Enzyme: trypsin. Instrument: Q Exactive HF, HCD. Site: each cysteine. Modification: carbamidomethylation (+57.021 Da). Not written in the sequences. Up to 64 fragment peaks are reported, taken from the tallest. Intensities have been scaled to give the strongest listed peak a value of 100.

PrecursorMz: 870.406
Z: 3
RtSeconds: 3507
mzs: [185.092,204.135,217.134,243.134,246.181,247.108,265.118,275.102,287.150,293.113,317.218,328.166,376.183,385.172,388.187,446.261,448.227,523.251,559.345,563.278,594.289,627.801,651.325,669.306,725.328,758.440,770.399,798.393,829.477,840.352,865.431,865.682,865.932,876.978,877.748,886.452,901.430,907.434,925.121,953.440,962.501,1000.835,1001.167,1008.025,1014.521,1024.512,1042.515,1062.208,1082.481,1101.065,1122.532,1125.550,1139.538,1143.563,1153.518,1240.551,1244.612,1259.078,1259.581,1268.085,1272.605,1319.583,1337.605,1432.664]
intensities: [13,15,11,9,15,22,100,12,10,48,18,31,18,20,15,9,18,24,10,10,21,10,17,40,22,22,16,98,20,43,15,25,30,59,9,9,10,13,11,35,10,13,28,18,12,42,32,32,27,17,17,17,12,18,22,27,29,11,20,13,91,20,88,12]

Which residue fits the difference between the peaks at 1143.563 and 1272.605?
The gap is 129.042, which matches glutamate (E), residue mass 129.043.

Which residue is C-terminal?
Lysine [K].

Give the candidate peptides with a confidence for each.
1. FRPSYFPFTEPSAEIDMAFGN(+0.98)GK: 95%

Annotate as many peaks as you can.
798.393	b6
1272.605	b10
1337.605	y13
840.352	y8
1024.512	b8-H2O
669.306	y13²⁺
953.440	y9
1042.515	b8
1244.612	a10
1082.481	y10
1240.551	y12
523.251	y5
1153.518	y11
725.328	y7
594.289	y6
1319.583	y13-H2O
385.172	int(EPSA)
448.227	b7²⁺
376.183	y4
1143.563	b9
1125.550	b9-H2O
651.325	b5
770.399	a6
204.135	y2
185.092	int(PS)
1014.521	a8
563.278	b9-H2O²⁺
287.150	b2-NH3
627.801	b10-H2O²⁺
243.134	int(EI)

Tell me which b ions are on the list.
b5, b6, b7, b8, b9 and b10.